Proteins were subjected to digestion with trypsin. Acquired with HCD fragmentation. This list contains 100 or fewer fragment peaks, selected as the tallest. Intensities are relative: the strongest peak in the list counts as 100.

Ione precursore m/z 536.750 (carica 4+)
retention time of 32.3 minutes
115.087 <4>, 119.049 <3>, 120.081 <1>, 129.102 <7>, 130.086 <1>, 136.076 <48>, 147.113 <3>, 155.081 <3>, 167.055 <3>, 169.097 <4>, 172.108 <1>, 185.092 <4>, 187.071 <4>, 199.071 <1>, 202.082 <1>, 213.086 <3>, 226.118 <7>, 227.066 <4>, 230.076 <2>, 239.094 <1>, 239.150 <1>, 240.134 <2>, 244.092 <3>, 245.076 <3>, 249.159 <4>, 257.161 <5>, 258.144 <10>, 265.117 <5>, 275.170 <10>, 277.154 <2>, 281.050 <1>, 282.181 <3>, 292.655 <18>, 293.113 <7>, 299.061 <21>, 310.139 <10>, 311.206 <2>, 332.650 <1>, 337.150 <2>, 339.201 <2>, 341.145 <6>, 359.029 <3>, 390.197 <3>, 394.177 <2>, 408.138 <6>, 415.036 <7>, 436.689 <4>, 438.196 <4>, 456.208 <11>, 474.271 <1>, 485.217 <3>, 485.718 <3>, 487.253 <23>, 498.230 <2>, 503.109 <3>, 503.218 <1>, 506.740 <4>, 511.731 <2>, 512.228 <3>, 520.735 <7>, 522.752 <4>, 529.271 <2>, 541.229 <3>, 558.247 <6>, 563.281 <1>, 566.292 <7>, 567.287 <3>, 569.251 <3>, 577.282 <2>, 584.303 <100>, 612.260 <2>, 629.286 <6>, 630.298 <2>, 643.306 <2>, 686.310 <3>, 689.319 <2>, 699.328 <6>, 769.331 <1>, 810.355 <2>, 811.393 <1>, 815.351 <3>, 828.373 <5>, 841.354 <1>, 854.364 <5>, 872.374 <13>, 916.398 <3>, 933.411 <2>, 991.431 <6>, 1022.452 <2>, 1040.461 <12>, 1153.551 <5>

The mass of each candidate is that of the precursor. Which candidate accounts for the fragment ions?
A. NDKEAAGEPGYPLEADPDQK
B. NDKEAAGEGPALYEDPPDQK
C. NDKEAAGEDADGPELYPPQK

Choice B (NDKEAAGEGPALYEDPPDQK).

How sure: almost certain, 99%
Marked peaks: y1 at 147.113; y2 at 275.170; y3 at 390.197; y4 at 487.253; y5 at 584.303; y5++ at 292.655; y6 at 699.328; y7 at 828.373; y8 at 991.431; b2 at 230.076; b5 at 558.247; b6 at 629.286; b7 at 686.310; b8 at 815.351; b9 at 872.374; b9++ at 436.689; b10++ at 485.217; b11 at 1040.461; b11++ at 520.735; b12 at 1153.551; b12++ at 577.282; y1-H2O at 129.102; y1-NH3 at 130.086; y2-H2O at 257.161; y2-NH3 at 258.144; y5-H2O at 566.292; y7-H2O at 810.355; b3-NH3 at 341.145; b5-NH3 at 541.229; b6-NH3 at 612.260; b9-H2O at 854.364; b11-H2O at 1022.452; b11-H2O++ at 511.731; b11-NH3++ at 512.228; a2 at 202.082; internal GP at 155.081; internal PA at 169.097; internal DP-CO at 185.092; internal GE at 187.071; internal DP at 213.086; internal GPA at 226.118; internal ED-H2O at 227.066; internal DQ at 244.092; internal ED at 245.076; internal LY-CO at 249.159; internal YE-CO at 265.117; internal LY at 277.154; internal PAL at 282.181; internal YE at 293.113; internal DPP at 310.139; internal GPAL at 339.201; internal YED at 408.138; internal PPDQ at 438.196; Imm-Y at 136.076; b10++ iso1 at 485.718